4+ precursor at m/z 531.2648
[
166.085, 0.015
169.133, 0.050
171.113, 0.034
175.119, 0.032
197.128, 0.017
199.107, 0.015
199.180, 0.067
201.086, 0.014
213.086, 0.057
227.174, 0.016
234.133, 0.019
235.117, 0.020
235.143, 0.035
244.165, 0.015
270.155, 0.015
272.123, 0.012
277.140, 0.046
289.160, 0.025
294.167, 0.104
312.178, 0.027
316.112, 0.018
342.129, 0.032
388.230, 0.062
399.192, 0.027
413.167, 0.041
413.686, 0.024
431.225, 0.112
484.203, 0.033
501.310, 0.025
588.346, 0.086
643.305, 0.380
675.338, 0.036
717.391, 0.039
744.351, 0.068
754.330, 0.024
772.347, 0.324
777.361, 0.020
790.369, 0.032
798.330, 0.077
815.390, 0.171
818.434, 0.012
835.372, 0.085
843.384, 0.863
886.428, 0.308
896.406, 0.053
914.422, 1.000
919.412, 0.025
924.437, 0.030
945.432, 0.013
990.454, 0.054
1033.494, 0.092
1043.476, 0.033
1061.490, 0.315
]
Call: TPVSDRVTKC[Carbamidomethyl]C[Carbamidomethyl]TESLVNR [probable]
Monoisotopic mass: 2121.0307 Da
Error: -0.3 ppm
Organism: Homo sapiens
Precursor neutral mass: 2121.030 Da
Residues whose order the peaks leave open: T1-P2, V3-C11
Annotated peaks: 171.113 [a2], 175.119 [y1], 199.107 [b2], 289.160 [y2], 388.230 [y3], 501.310 [y4], 588.346 [y5], 717.391 [y6], 818.434 [y7]

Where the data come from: The biological source of the sample is Homo sapiens. Recorded for this sample: material: cerebrospinal fluid. The protease here was trypsin. Spectra were acquired on Q Exactive. Fragment m/z values are singly charged equivalents where a charge could be assigned, and as recorded otherwise.